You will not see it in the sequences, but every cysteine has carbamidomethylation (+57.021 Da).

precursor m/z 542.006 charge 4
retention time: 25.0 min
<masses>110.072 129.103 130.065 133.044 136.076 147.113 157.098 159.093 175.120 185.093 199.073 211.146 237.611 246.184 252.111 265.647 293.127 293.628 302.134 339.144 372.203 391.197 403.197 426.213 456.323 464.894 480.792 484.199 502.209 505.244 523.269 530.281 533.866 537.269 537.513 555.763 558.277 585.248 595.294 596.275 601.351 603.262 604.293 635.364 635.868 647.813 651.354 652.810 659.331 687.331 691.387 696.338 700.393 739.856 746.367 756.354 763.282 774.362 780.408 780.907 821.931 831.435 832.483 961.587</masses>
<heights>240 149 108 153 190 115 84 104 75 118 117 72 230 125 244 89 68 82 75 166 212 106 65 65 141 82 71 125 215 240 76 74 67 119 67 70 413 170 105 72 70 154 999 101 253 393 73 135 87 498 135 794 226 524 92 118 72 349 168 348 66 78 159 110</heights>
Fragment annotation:
imm. Y	136.076
int SP-CO	157.098
imm. W	159.093
y1	175.120
int SP	185.093
b3	372.203
y3	391.197
y10(3+)	403.197
y8(2+)	505.244
parent-H2O(4+)	537.513
y9(2+)	555.763
b4	558.277
y10-H2O(2+)	595.294
y10(2+)	604.293
y11(2+)	647.813
a5	659.331
b5	687.331
y12(2+)	696.338
y13(2+)	739.856
a6	746.367
b6-H2O	756.354
b6	774.362
Leading candidate: RSQWESPSPTPSYRDSER, 0.99
Modified residues: none | Calculated mass: 2163.9934 Da | Share of listed intensity explained: 51% | Backbone bonds with an ion: 10 of 17 | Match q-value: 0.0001 | Protein: Pre-mRNA-splicing factor ATP-dependent RNA helicase PRP16 (DHX38, Q92620) | Protein positions: 227-244 | Protein's organism: Homo sapiens | Measured neutral mass: 2163.995 Da

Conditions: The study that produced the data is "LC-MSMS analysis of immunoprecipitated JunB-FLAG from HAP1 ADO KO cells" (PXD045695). The sample under study is from Homo sapiens. Conditions of this sample: strain: HAP1; material: cells; genotype: ADO knockout, transfected with JUNB-FLAG plasmid; health: chronic myelogenous leukemia derived cell line; treatment: non-targeting control siRNA; dose: 25 nM siRNA; medium: IMDM; extract: JUNB-FLAG immunoprecipitation (Flag-Trap), Arg-C digest. Spectra from Orbitrap Eclipse, fragmentation method HCD.